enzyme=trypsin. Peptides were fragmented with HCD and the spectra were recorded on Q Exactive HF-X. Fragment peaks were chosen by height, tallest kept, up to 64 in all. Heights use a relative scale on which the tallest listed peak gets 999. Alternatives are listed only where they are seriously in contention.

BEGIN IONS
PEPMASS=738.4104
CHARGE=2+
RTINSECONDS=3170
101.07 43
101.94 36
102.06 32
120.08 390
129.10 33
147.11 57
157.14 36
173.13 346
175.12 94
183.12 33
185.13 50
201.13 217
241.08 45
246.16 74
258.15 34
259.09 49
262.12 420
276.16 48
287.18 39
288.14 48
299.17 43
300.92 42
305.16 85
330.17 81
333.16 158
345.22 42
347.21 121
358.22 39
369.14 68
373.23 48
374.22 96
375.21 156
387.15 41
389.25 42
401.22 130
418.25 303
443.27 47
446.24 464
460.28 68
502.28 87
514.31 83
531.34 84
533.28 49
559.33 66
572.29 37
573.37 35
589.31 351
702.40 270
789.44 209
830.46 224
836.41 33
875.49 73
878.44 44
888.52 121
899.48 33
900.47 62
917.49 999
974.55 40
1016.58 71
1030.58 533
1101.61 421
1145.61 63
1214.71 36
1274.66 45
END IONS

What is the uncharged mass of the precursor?
Multiplying (m/z − 1.00728) by 2 gives a neutral mass of 1474.806 Da.

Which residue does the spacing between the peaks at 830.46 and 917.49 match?
The residue matching the gap of 87.03 is serine (S), residue mass 87.03.

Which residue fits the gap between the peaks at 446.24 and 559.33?
The gap amounts to 113.09; the matching residue is leucine or isoleucine (L/I) at residue mass 113.08.

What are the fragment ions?
  101.07 immonium Q
  120.08 immonium F
  157.14 internal LA-CO
  173.13 internal IS-CO
  175.12 y1
  183.12 internal IS-H2O
  185.13 internal LA
  201.13 internal IS
  246.16 y2
  262.12 b3
  347.21 a4
  374.22 y3
  375.21 b4
  418.25 a5
  446.24 b5
  502.28 y4
  531.34 a6
  559.33 b6
  572.29 y5-NH3
  589.31 y5
  702.40 y6
  830.46 y7
  899.48 y8-H2O
  900.47 y8-NH3
  917.49 y8
  974.55 b10
  1030.58 y9
  1101.61 y10
  1214.71 y11

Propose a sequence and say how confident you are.
GGFLAISQLSQQAR [99%]